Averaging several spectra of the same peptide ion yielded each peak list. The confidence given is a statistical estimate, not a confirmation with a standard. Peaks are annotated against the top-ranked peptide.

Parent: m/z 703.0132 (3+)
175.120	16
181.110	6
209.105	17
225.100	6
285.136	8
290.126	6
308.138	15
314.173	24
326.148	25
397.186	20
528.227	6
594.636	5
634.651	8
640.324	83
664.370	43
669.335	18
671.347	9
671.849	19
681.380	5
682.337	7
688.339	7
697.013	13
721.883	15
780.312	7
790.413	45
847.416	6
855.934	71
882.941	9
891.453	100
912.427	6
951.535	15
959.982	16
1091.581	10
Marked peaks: 891.453 (y14++), 640.324 (y15+++), 855.934 (y13++), 790.413 (y12++), 664.370 (y10++), 326.148 (b3), 397.186 (b4), 669.335 (y16+++), 209.105 (internal HA), 959.982 (y15++), 175.120 (y1), 721.883 (y11++), 308.138 (b3-H2O), 697.013 (parent-H2O+++), 882.941 (y14-NH3++), 780.312 (b7), 528.227 (b5), 225.100 (internal SH), 847.416 (y13-NH3++), 181.110 (internal HA-CO), 681.380 (y5), 594.636 (y14+++)
First choice: TSHAMHDTFRELHQQIR (secure, 99%)
Mods: none
Molecular formula: C89H139N31O27S
Calculated mass: 2106.0177 Da
Protein: Lipid-A-disaccharide synthase (lpxB, P10441)
Order taken from the database: T8-L12, H13-I16

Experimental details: organism=Escherichia coli. Ions fragmented via HCD.